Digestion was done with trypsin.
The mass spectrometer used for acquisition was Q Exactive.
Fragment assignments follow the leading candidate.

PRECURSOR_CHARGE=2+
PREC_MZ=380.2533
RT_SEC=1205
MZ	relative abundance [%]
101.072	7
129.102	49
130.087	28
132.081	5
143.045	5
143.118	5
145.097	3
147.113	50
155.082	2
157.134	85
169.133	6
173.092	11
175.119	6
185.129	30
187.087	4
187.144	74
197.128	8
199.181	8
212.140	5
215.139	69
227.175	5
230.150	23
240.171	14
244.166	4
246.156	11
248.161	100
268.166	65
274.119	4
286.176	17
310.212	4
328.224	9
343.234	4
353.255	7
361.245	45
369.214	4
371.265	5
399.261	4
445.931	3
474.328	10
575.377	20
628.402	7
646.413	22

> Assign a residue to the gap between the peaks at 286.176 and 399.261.
A difference of 113.085 is observed; it matches leucine or isoleucine (L/I), residue mass 113.084.

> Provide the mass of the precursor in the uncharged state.
758.492 Da; that is (m/z − 1.00728) times 2.

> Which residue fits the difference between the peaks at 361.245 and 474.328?
The spacing of 113.083 matches leucine or isoleucine (L/I), whose residue mass is 113.084.

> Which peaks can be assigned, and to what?
| m/z | ion |
|---|---|
| 147.113 | y1 +K |
| 248.161 | y2 +T |
| 361.245 | y3 +I |
| 474.328 | y4 +I |
| 575.377 | y5 +T |
| 646.413 | y6 +A |
| 185.129 | b2 +LA |
| 286.176 | b3 +T |
| 399.261 | b4 +I |
| 129.102 | y1-H2O |
| 130.087 | y1-NH3 |
| 230.150 | y2-H2O |
| 343.234 | y3-H2O |
| 628.402 | y6-H2O |
| 268.166 | b3-H2O |
| 157.134 | a2 |
| 371.265 | a4 |
| 145.097 | internal AT-CO |
| 155.082 | internal AT-H2O |
| 173.092 | internal AT |
| 187.144 | internal TI-CO |
| 197.128 | internal TI-H2O |
| 199.181 | internal II-CO |
| 215.139 | internal TI |
| 227.175 | internal II |
| 310.212 | internal TII-H2O |
| 328.224 | internal TII |

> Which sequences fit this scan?
LATIITK, probability 99%